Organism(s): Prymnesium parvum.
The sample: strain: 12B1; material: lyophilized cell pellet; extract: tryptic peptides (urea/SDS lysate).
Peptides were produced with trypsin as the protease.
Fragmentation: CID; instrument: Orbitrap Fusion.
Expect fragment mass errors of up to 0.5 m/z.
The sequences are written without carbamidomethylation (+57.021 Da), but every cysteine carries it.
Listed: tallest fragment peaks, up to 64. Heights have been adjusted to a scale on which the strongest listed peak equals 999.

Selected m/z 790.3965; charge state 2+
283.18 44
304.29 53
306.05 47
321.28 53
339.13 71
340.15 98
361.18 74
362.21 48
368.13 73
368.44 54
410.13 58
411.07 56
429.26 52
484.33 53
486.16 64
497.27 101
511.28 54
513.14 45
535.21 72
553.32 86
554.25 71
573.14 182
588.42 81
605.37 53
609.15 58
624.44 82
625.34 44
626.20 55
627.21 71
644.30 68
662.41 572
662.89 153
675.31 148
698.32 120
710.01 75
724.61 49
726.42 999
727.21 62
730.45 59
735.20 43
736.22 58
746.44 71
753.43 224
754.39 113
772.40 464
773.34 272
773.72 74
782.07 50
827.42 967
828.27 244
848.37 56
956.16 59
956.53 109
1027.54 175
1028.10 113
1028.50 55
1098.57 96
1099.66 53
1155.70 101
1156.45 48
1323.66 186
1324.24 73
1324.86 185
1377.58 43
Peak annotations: y6 (588.42), y8 +AA (730.45), y9 +P (827.42), y10 +E (956.53), y11 +A (1027.54), y12 +A (1098.57), y13 +G (1155.70), y15 +PA (1323.66), y15 2+ (662.41), y16 2+ +A (698.32), b8 (553.32), b9 +A (624.44), b10 +E (753.43), b8-H2O (535.21), b9 isotope (625.34), b10 isotope (754.39), y9 isotope (828.27), y12 isotope (1099.66)
Putative IDs: {"GGAAPAGAAEPAAGGGNKR": "high, 99%"}
Elemental formula: C64H106N24O23; Mass error: -4.9 ppm; Bonds covered: 9 of 18; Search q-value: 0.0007; Protein match: Protein kinase domain-containing protein (AB1Y20_006453, A0AB34IYU2); Position in protein: 391-409; Observed mass: 1578.778 Da; Order not shown by the fragments: G1-A3, P5-A6, G14-R19